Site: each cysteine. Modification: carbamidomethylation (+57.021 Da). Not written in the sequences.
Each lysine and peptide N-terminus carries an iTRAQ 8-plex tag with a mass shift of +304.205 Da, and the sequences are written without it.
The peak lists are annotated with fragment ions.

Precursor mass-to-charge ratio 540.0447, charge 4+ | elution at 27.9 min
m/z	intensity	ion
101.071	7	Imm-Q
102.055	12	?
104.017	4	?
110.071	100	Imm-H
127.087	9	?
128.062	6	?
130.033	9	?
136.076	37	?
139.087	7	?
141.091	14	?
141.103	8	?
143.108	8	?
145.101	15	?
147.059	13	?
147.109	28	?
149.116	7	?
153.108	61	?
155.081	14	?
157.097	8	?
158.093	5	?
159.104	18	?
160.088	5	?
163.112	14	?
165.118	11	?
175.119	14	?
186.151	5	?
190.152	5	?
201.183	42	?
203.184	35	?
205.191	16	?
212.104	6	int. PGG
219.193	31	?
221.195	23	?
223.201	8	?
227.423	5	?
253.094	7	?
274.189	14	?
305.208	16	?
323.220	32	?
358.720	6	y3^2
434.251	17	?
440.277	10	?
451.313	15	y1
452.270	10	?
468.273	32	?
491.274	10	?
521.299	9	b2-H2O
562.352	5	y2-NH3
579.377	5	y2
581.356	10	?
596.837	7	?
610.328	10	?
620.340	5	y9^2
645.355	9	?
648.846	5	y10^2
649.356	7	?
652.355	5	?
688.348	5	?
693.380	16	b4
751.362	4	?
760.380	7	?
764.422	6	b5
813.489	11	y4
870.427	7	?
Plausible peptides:
1) FSPGAPGGPGSQPHQK, probability 99%
Modifications: only the fixed ones | Theoretical neutral mass: 2156.1588 Da | Precursor error: -4.2 ppm | Intensity explained: 22% | Bonds covered: 8 of 15 | Residues whose order the peaks leave open: F1-G4, G8-Q12

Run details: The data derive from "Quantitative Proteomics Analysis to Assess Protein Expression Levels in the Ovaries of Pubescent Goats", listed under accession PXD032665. The sample is from Capra hircus. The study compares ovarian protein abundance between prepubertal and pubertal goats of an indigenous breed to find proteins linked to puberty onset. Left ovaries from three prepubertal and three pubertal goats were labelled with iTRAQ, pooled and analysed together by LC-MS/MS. Sample details: strain: Anhui white goat; material: ovary; itraq mix: prepubertal and pubertal ovaries. Cleavage enzyme: trypsin. Spectra were acquired on Q Exactive HF.